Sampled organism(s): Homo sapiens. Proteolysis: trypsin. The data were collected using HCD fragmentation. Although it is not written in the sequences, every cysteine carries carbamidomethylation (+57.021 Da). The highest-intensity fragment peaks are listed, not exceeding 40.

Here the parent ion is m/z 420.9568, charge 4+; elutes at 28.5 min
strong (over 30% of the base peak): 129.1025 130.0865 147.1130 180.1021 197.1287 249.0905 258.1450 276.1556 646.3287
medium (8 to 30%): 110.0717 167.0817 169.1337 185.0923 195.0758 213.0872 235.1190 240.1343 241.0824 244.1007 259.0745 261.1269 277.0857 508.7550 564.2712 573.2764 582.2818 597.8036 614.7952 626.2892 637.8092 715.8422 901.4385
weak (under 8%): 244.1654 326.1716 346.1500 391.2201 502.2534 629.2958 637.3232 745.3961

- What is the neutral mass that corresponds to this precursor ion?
  The calculation (m/z − 1.00728) × 4 returns 1679.798 Da.

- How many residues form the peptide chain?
  The peptide has 13 residues.

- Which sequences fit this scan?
  LM[Oxidation]EPHRPERQDEK, 0.90

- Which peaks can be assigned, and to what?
    147.1130 y(1)
  276.1556 y(2)
  901.4385 y(7)
  597.8036 y(9)++
  646.3287 y(10)++
  261.1269 b(2)
  129.1025 y(1)-H2O
  130.0865 y(1)-NH3
  258.1450 y(2)-H2O
  637.3232 y(10)-H2O++
  197.1287 b(2)-CH4SO
  326.1716 b(3)-CH4SO
  573.2764 b(9)-NH3++
  391.2201 int. PHR
  626.2892 int. PERQD
  110.0717 Imm-H